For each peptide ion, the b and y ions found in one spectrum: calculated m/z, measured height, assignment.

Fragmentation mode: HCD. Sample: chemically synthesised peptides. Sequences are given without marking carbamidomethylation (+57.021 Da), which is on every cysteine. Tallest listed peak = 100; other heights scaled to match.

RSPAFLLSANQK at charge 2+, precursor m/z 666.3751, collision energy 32
1185.637: 33% "b11" / 1175.642: 8% "y11" / 1088.610: 11% "y10" / 1057.579: 89% "b10" / 943.536: 76% "b9" /
920.520: 6% "y8" / 872.499: 53% "b8" / 785.467: 100% "b7" / 773.452: 14% "y7" / 672.383: 90% "b6" /
660.367: 21% "y6" / 593.322: 14% "b11(2+)" / 559.299: 52% "b5" / 547.283: 46% "y5" / 529.293: 4% "b10(2+)" /
460.251: 17% "y4" / 436.753: 17% "b8(2+)" / 412.230: 17% "b4" / 393.237: 13% "b7(2+)" / 389.214: 37% "y3" /
336.695: 17% "b6(2+)" / 275.171: 31% "y2" / 244.140: 17% "b2" / 147.113: 38% "y1"

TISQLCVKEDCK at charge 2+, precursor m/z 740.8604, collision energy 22
1266.582: 32% "y10" / 1174.577: 55% "b10" / 1051.491: 20% "y8" / 938.407: 27% "y7" / 802.413: 8% "b7" /
679.308: 12% "y5" / 633.794: 100% "y10(2+)" / 590.278: 8% "y9(2+)" / 551.213: 20% "y4" / 543.314: 10% "b5" /
307.143: 64% "y2" / 215.139: 14% "b2" / 147.113: 12% "y1"

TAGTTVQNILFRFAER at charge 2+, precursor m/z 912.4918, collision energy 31
1649.865: 48% "b15" / 1302.716: 14% "b12" / 938.521: 11% "y7" / 886.463: 13% "b9" / 861.968: 19% "y15(2+)" /
826.449: 12% "y14(2+)" / 797.939: 13% "y13(2+)" / 747.415: 10% "y12(2+)" / 696.891: 11% "y11(2+)" / 522.267: 23% "y4" /
375.199: 11% "y3" / 331.161: 8% "b4" / 304.162: 9% "y2" / 230.114: 12% "b3" / 175.119: 100% "y1" /
173.092: 19% "b2"

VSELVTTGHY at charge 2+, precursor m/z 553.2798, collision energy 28
1006.484: 33% "y9" / 924.479: 1% "b9" / 919.452: 31% "y8" / 790.409: 39% "y7" / 730.398: 1% "b7" /
677.325: 75% "y6" / 629.350: 1% "b6" / 578.257: 100% "y5" / 528.303: 9% "b5" / 503.746: 3% "y9(2+)" /
477.209: 25% "y4" / 462.743: 1% "b9(2+)" / 460.230: 3% "y8(2+)" / 429.234: 41% "b4" / 395.708: 1% "y7(2+)" /
376.162: 18% "y3" / 339.166: 3% "y6(2+)" / 319.140: 14% "y2" / 316.150: 37% "b3" / 289.632: 1% "y5(2+)" /
187.108: 35% "b2" / 182.081: 2% "y1"

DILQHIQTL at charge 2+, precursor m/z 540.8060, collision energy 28
949.510: 19% "b8" / 852.494: 82% "y7" / 848.462: 71% "b7" / 739.410: 19% "y6" / 720.404: 41% "b6" /
611.351: 21% "y5" / 607.320: 29% "b5" / 475.259: 13% "b8(2+)" / 474.292: 4% "y4" / 470.261: 3% "b4" /
426.751: 9% "y7(2+)" / 424.735: 5% "b7(2+)" / 361.208: 13% "y3" / 342.202: 13% "b3" / 233.150: 100% "y2" /
229.118: 74% "b2" / 132.102: 37% "y1"

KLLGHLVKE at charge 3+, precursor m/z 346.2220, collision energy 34
795.472: 9% "y7" / 761.503: 2% "b7" / 682.388: 25% "y6" / 662.435: 3% "b6" / 625.367: 5% "y5" /
549.351: 14% "b5" / 488.308: 17% "y4" / 454.782: 10% "y8(2+)" / 445.303: 1% "b8(2+)" / 412.292: 7% "b4" /
398.240: 29% "y7(2+)" / 381.255: 3% "b7(2+)" / 375.224: 25% "y3" / 355.270: 1% "b3" / 341.698: 38% "y6(2+)" /
331.721: 3% "b6(2+)" / 313.187: 44% "y5(2+)" / 276.155: 95% "y2" / 275.179: 12% "b5(2+)" / 244.658: 3% "y4(2+)" /
242.186: 4% "b2" / 148.060: 100% "y1"

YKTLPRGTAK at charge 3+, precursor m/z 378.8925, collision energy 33
843.505: 27% "y8" / 742.457: 13% "y7" / 629.373: 100% "y6" / 486.303: 7% "y9(2+)" / 422.256: 14% "y8(2+)" /
315.190: 15% "y6(2+)" / 292.166: 7% "b2" / 147.113: 19% "y1"

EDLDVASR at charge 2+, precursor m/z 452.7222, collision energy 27
775.394: 8% "y7" / 660.367: 35% "y6" / 572.256: 1% "b5" / 547.283: 93% "y5" / 473.188: 3% "b4" /
432.257: 65% "y4" / 358.161: 2% "b3" / 333.188: 100% "y3" / 330.687: 5% "y6(2+)" / 262.151: 25% "y2" /
245.077: 25% "b2" / 216.632: 1% "y4(2+)" / 175.119: 7% "y1"

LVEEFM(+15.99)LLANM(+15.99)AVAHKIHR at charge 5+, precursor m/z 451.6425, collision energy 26
931.558: 4% "y8" / 878.433: 8% "b7" / 860.521: 2% "y7" / 765.349: 19% "b6" / 761.453: 14% "y6" /
745.425: 4% "y13(2+)" / 690.416: 13% "y5" / 688.883: 20% "y12(2+)" / 632.341: 100% "y11(2+)" / 618.313: 31% "b5" /
596.822: 40% "y10(2+)" / 553.357: 20% "y4" / 539.801: 27% "y9(2+)" / 497.286: 6% "y13(3+)" / 471.245: 21% "b4" /
466.283: 45% "y8(2+)" / 459.591: 23% "y12(3+)" / 430.764: 36% "y7(2+)" / 425.262: 18% "y3" / 421.896: 18% "y11(3+)" /
398.217: 13% "y10(3+)" / 381.230: 36% "y6(2+)" / 360.203: 1% "y9(3+)" / 345.712: 19% "y5(2+)" / 342.202: 9% "b3" /
312.178: 12% "y2" / 287.512: 2% "y7(3+)" / 277.182: 4% "y4(2+)" / 213.160: 27% "b2" / 175.119: 20% "y1"

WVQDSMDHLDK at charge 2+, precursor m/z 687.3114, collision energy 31
1187.536: 36% "y10" / 1088.468: 100% "y9" / 960.409: 60% "y8" / 845.382: 41% "y7" / 758.350: 17% "y6" /
627.310: 14% "y5" / 594.272: 12% "y10(2+)" / 544.737: 10% "y9(2+)" / 512.283: 41% "y4" / 375.224: 11% "y3" /
286.155: 46% "b2" / 262.140: 28% "y2" / 147.113: 17% "y1"